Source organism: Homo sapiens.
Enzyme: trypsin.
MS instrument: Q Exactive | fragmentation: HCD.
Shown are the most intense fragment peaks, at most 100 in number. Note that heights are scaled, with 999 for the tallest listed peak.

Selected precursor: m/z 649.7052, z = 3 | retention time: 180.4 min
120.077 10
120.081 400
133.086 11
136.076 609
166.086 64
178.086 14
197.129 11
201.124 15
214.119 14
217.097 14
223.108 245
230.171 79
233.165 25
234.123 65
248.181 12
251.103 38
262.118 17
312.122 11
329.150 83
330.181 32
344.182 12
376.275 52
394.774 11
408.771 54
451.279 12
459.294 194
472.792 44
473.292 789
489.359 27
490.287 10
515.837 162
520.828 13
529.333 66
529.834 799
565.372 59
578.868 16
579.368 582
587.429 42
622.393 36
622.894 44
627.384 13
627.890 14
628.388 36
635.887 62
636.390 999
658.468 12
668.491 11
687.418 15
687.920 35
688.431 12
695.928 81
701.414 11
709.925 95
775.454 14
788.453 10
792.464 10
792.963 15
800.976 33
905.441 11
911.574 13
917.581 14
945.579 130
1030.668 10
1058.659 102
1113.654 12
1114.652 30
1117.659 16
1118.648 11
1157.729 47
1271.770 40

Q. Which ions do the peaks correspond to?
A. 166.086 [y1 +F]; 329.150 [y2 +Y]; 587.429 [b1 +[+229.1629]-K[+229.1629]]; 658.468 [b2 +A]; 408.771 [b4++ +GT]; 945.579 [b5 +E]; 473.292 [b5++]; 1058.659 [b6 +L]; 529.834 [b6++]; 1157.729 [b7 +V]; 579.368 [b7++]; 1271.770 [b8 +N]; 636.390 [b8++]; 709.925 [b9++ +F]; 520.828 [b6-H2O++]; 627.384 [b8-H2O++]; 701.414 [b9-NH3++]; 800.976 [b11-H2O++]; 917.581 [a5]; 1030.668 [a6]; 201.124 [LS internal]; 214.119 [VN internal]; 223.108 [SY-CO internal]; 234.123 [NF-CO internal]; 251.103 [SY internal]; 262.118 [NF internal]; 344.182 [TEL internal]; 120.081 [imm. F]; 136.076 [imm. Y]; 230.171 [intact tag]; 627.890 [b8-H2O++ isotope]

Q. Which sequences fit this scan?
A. [+229.1629]-K[+229.1629]AGTELVNFLSYF
Certainty: 99%

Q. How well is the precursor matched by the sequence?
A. theoretical_mz=649.7046; error=+1.0 ppm.

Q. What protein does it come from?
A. Apolipoprotein A-II (APOA2, P02652), residues 78 to 90.